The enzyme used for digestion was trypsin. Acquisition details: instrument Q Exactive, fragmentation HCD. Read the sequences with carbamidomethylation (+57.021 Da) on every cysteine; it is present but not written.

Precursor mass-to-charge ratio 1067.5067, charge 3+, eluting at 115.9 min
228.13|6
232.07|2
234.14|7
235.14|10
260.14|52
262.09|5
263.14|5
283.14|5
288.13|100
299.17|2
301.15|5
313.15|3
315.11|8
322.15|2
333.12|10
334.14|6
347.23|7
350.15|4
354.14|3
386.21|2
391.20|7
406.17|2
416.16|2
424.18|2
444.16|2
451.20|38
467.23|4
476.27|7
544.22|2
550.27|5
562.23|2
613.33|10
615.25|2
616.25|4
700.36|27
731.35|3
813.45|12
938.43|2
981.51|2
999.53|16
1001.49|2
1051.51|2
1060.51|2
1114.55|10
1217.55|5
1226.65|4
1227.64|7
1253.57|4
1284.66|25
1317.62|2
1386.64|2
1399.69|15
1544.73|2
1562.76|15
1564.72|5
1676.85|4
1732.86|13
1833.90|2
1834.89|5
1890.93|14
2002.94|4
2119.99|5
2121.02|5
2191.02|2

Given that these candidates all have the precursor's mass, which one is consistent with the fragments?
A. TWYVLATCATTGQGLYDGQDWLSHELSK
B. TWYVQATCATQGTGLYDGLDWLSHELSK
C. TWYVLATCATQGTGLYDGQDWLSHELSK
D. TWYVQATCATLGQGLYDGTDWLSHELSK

B.

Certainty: 99%
Labelled peaks:
y2	234.14
y3	347.23
y4	476.27
y5	613.33
y6	700.36
y7	813.45
y8	999.53
y9	1114.55
y10	1227.64
y11	1284.66
y12	1399.69
y13	1562.76
y15	1732.86
y16	1833.90
y17	1890.93
y19^2	1060.51
b2	288.13
b3	451.20
b4	550.27
y8-18	981.51
y13-18	1544.73
y18-17^2	1001.49
y19-18^2	1051.51
y23-17^2	1253.57
y24-17^2	1317.62
b6-18	731.35
a2	260.14
int VQ	228.13
int CA	232.07
int YV-28	235.14
int TC	262.09
int YV	263.14
int QAT-18	283.14
int VQA	299.17
int QAT	301.15
int ATC-18	315.11
int WY-28	322.15
int ATC	333.12
int WY	350.15
int SHE	354.14
int YVQ	391.20
int LSHE	467.23